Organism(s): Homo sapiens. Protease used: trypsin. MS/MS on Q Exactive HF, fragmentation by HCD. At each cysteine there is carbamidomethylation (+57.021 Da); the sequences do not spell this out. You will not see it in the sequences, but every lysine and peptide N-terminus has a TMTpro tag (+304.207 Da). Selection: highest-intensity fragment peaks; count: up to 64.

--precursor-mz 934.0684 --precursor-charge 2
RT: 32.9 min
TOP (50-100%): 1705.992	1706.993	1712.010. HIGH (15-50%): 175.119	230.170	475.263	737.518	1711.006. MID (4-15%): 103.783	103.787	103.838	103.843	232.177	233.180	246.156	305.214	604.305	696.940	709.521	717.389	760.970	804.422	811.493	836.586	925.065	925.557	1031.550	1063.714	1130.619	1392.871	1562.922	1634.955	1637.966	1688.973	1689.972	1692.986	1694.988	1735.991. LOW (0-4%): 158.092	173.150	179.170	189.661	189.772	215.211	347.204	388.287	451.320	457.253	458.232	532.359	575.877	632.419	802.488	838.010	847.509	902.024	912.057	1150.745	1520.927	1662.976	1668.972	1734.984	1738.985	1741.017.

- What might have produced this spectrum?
  KVVQSLEQTAR, 0.99

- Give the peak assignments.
  175.119 y1+, 246.156 y2+, 347.204 y3+, 475.263 y4+, 604.305 y5+, 717.389 y6+, 804.422 y7+, 1031.550 y9+, 1130.619 y10+, 737.518 b1+, 836.586 b2+, 1063.714 b4+, 1150.745 b5+, 575.877 b5++, 632.419 b6++, 1392.871 b7+, 696.940 b7++, 1520.927 b8+, 760.970 b8++, 811.493 b9++, 158.092 y1-NH3+, 457.253 y4-H2O+, 458.232 y4-NH3+, 802.488 b9-H2O++, 838.010 b10-H2O++, 709.521 a1+, 925.065 prec-H2O++, 925.557 prec-NH3++, 305.214 tag ion

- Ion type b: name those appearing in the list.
  b1, b2, b4, b5, b6, b7, b8 and b9.